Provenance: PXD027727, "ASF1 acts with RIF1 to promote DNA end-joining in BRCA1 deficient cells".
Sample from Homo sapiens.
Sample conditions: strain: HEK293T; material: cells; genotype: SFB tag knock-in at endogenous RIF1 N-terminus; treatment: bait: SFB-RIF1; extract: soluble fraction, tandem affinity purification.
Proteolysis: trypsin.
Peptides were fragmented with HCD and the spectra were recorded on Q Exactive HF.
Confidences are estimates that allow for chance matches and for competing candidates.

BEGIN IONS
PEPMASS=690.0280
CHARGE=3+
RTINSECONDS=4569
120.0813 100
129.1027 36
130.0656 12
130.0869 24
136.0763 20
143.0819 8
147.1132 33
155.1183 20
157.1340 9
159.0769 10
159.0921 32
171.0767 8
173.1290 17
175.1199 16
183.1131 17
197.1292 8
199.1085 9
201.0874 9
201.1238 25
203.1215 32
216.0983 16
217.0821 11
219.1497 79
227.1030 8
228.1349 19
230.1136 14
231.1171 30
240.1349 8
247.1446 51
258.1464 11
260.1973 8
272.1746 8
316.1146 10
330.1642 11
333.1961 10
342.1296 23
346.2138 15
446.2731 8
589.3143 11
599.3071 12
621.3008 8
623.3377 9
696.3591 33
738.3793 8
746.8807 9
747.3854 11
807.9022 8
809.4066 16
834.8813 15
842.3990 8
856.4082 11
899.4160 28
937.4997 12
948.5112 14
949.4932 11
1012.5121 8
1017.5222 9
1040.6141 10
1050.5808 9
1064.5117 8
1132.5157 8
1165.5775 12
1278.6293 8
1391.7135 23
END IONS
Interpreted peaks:
mz,ion
147.1132,y1 +K
260.1973,y2 +I
623.3377,y5 +AEY
809.4066,y7 +AN[Deamidated]
937.4997,y8 +K
1050.5808,y9 +L
1391.7135,y12 +PED
696.3591,y12^2
746.8807,y13^2 +T
247.1446,b2 +FV
346.2138,b3 +V
129.1027,y1-H2O
130.0869,y1-NH3
219.1497,a2
173.1290,internal VT-CO
183.1131,internal VT-H2O
199.1085,internal TP
201.0874,internal AE
201.1238,internal VT
203.1215,internal VM-CO
227.1030,internal PE
231.1171,internal VM
316.1146,internal N[Deamidated]AE
342.1296,internal PED
120.0813,imm(F)
136.0763,imm(Y)
747.3854,y13^2+i
Candidates, best first: {"FVVMVTPEDLKAN[Deamidated]AEYIK": 0.98}
Modified residues: deamidation on N13 | Precursor error: +1.1 ppm | Matched intensity: 61% | Backbone bonds with an ion: 10 of 17 | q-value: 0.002 | Neutral mass: 2067.062 Da | Residues the ladder does not order: F1-V2, M4-V5, P7-D9, A12-N13, A14-Y16